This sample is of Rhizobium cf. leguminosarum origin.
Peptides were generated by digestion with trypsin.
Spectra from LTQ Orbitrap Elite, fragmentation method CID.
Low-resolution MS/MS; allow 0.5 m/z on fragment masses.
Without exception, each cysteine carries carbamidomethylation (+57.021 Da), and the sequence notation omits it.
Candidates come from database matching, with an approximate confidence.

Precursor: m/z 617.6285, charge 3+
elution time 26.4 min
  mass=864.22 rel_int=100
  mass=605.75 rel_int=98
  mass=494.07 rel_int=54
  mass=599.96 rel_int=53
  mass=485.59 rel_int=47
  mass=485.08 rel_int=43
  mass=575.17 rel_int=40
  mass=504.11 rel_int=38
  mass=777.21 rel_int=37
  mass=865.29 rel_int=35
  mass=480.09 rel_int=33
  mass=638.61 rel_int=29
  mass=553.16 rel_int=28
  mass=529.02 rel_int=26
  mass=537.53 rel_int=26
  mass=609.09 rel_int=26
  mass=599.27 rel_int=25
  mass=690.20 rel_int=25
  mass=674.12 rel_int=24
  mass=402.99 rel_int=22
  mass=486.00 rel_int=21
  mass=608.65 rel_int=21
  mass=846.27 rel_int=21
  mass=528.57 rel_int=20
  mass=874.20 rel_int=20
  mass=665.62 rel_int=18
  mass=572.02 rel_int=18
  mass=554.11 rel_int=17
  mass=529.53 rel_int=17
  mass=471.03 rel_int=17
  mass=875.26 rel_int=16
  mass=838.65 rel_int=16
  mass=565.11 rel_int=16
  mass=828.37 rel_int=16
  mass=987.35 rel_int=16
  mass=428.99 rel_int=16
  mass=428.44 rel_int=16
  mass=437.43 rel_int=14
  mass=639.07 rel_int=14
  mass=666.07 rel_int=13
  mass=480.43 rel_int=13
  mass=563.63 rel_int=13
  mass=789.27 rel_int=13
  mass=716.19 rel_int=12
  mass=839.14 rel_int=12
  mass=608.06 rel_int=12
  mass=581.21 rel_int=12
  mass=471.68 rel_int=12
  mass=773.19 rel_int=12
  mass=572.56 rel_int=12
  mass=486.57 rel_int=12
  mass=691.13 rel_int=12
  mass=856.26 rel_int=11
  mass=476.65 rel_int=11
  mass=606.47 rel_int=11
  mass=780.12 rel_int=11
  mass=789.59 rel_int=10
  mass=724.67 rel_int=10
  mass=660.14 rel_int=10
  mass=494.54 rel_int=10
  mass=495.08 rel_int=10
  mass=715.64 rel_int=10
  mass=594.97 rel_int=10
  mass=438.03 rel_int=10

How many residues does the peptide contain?
17 amino acid residues.

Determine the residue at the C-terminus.
Arginine, written R.

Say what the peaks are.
{"y3 +EVR": 402.99, "y4 +T": 504.11, "y5 +A": 575.17, "y6 +D": 690.20, "y7 +S": 777.21, "y8 +S": 864.22, "b7": 773.19, "b8 +T": 874.20, "b9 +L": 987.35, "b9^2": 494.07, "b10^2 +S": 537.53, "b11^2 +S": 581.21, "b12^2 +D": 638.61, "b13^2 +A": 674.12, "b14^2 +T": 724.67, "b15^2 +E": 789.27, "b16^2 +V": 838.65, "b8-H2O": 856.26, "b9-H2O^2": 485.08, "y6 isotope": 691.13, "y8 isotope": 865.29}

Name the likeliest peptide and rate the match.
ADNKTENTLSSDATEVR
Confidence in the match: 99%

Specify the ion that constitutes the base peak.
The peak at m/z 864.22 is the ion y8, which here means the last 8 residues (SSDATEVR), charge 1+.

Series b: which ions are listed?
b7, b8, b9, b10, b11, b12, b13, b14, b15 and b16.

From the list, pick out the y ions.
y3, y4, y5, y6, y7 and y8.

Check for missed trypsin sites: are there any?
Yes, 1; the enzyme did not cut after K4.